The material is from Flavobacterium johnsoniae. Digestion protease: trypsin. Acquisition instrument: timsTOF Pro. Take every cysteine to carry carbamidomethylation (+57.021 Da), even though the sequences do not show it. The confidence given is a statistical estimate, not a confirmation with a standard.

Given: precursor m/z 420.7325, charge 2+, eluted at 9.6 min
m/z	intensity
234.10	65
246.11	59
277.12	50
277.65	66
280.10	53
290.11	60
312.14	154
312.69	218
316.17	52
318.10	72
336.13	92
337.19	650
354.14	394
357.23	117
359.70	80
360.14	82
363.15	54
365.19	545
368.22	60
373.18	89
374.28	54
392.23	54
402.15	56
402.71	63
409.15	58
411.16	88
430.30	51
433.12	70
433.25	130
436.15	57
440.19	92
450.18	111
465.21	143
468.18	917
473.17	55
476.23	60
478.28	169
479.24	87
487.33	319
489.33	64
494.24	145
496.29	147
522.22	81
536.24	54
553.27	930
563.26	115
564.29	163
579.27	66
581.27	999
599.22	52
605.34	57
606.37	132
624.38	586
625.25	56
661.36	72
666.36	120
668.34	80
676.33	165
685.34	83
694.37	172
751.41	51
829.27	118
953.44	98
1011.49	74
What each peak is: 430.30 is y4, 487.33 is y5 +G, 624.38 is y6 +H, 312.69 is y6^2, 354.14 is b3 +SEH, 411.16 is b4 +G, 468.18 is b5 +G, 581.27 is b6 +I, 336.13 is b3-H2O, 450.18 is b5-H2O, 563.26 is b6-H2O, 676.33 is b7-H2O, 440.19 is a5, 553.27 is a6, 365.19 is internal-HGGI
Putative peptide: SEHGGIIK
Est. probability: 0.99
Modified residues: none
Calculated mass: 839.4501 Da
Precursor mass error: +0.4 ppm
Matched intensity: 54%
Cleavages seen: 5 of 7
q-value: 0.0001
Neutral mass: 839.450 Da
Order not fixed by the main ion series: S1-E2, I7-K8